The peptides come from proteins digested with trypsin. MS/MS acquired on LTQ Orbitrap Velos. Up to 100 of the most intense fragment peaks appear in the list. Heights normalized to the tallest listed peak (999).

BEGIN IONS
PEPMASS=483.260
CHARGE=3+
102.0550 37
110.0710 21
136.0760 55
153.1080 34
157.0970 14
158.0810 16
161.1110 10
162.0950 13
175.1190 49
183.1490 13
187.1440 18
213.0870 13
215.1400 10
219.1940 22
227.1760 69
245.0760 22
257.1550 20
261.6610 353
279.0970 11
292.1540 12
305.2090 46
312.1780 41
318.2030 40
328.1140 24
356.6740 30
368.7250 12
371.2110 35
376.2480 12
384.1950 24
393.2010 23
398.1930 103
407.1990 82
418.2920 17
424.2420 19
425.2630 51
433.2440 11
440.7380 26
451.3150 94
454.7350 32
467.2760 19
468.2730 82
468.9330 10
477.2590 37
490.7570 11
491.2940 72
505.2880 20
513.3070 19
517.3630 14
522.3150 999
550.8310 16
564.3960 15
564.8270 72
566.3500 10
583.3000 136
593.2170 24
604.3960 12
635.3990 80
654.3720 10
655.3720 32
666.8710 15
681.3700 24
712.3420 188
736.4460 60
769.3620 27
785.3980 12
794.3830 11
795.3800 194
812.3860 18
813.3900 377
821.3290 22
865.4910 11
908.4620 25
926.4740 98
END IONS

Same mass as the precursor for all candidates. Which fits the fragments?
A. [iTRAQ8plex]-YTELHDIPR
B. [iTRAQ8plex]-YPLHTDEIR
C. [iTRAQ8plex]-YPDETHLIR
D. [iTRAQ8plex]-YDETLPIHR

[iTRAQ8plex]-YDETLPIHR (D).

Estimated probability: 0.90
Labelled peaks:
| m/z | ion |
|---|---|
| 102.0550 | imm E |
| 110.0710 | imm H |
| 136.0760 | imm Y |
| 175.1190 | y1 |
| 187.1440 | internal TL-CO |
| 215.1400 | internal TL |
| 245.0760 | internal DE |
| 261.6610 | y4++ |
| 312.1780 | y2 |
| 318.2030 | y5++ |
| 368.7250 | y6++ |
| 424.2420 | y7-H2O++ |
| 425.2630 | y3 |
| 433.2440 | y7++ |
| 468.2730 | b1 |
| 477.2590 | precursor-H2O+++ |
| 490.7570 | y8++ |
| 505.2880 | y4-NH3 |
| 522.3150 | y4 |
| 583.3000 | b2 |
| 635.3990 | y5 |
| 712.3420 | b3 |
| 736.4460 | y6 |
| 785.3980 | a4 |
| 795.3800 | b4-H2O |
| 813.3900 | b4 |
| 865.4910 | y7 |
| 908.4620 | b5-H2O |
| 926.4740 | b5 |